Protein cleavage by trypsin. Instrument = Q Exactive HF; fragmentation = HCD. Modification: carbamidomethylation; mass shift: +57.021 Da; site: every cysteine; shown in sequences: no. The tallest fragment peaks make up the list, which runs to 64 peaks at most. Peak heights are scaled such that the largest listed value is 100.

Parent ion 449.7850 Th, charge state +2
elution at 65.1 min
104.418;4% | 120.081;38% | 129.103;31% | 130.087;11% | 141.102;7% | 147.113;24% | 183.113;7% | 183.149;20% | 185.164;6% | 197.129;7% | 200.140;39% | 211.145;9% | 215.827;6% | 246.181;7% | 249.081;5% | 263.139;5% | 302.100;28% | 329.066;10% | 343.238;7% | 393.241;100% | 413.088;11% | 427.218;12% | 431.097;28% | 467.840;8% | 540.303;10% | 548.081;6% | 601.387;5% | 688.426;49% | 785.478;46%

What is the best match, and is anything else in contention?
LPSEILVK
Match probability: 0.99

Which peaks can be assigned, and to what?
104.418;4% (?) | 120.081;38% (?) | 129.103;31% (y1-H2O) | 130.087;11% (y1-NH3) | 141.102;7% (?) | 147.113;24% (y1) | 183.113;7% (?) | 183.149;20% (a2) | 185.164;6% (?) | 197.129;7% (?) | 200.140;39% (?) | 211.145;9% (b2) | 215.827;6% (?) | 246.181;7% (y2) | 249.081;5% (?) | 263.139;5% (?) | 302.100;28% (?) | 329.066;10% (?) | 343.238;7% (?) | 393.241;100% (y7(2+)) | 413.088;11% (?) | 427.218;12% (b4) | 431.097;28% (?) | 467.840;8% (?) | 540.303;10% (b5) | 548.081;6% (?) | 601.387;5% (y5) | 688.426;49% (y6) | 785.478;46% (y7)

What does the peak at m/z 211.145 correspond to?
The peak at m/z 211.145 is assigned to b2, which represents the first 2 residues (LP), charge 1+.

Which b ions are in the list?
b2, b4 and b5.

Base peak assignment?
m/z 393.241, ion y7(2+), the last 7 residues (PSEILVK), charge 2+.

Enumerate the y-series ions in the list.
y1, y2, y5, y6 and y7.